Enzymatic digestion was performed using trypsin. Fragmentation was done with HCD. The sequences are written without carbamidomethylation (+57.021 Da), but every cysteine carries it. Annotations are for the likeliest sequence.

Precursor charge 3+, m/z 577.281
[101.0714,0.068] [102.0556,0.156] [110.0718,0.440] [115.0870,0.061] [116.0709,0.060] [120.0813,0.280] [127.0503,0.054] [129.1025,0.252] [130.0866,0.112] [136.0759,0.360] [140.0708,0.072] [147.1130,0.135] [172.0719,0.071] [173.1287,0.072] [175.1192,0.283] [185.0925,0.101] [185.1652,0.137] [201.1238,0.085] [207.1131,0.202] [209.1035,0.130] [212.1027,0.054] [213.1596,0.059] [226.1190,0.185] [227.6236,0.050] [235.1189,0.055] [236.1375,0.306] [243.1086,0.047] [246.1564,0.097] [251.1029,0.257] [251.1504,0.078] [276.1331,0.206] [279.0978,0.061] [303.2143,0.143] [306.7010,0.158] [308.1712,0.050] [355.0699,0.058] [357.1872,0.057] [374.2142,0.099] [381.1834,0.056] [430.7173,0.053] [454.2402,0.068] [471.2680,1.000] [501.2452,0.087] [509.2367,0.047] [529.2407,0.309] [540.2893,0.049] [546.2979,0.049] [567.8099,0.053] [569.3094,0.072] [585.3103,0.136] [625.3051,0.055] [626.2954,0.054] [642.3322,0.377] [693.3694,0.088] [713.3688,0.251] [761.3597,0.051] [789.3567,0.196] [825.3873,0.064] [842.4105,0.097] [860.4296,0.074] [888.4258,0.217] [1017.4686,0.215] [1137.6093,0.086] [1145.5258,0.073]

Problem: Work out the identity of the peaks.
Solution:
mz,ion
175.1192,y1
246.1564,y2
374.2142,y3
471.2680,y4
236.1375,y4++
585.3103,y5
642.3322,y6
713.3688,y7
357.1872,y7++
842.4105,y8
279.0978,b2
529.2407,b4
626.2954,b5
789.3567,b6
888.4258,b7
1017.4686,b8
509.2367,b8++
1145.5258,b10
454.2402,y4-NH3
227.6236,y4-NH3++
625.3051,y6-NH3
825.3873,y8-NH3
251.1029,a2
501.2452,a4
761.3597,a6
860.4296,a7
172.0719,GN internal
212.1027,NP internal
226.1190,PQ internal
235.1189,HP internal
243.1086,AGN internal
251.1504,LH internal
101.0714,Imm-Q
102.0556,Imm-E
110.0718,Imm-H
136.0759,Imm-Y

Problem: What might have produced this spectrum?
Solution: DYLHPYVEAGNPQAR, probability 0.99

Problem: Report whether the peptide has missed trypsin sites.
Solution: None.

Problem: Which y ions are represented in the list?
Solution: y1, y2, y3, y4, y5, y6, y7 and y8.

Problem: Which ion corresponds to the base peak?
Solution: m/z 471.2680 corresponds to y4, i.e. the last 4 residues (PQAR), charge 1+.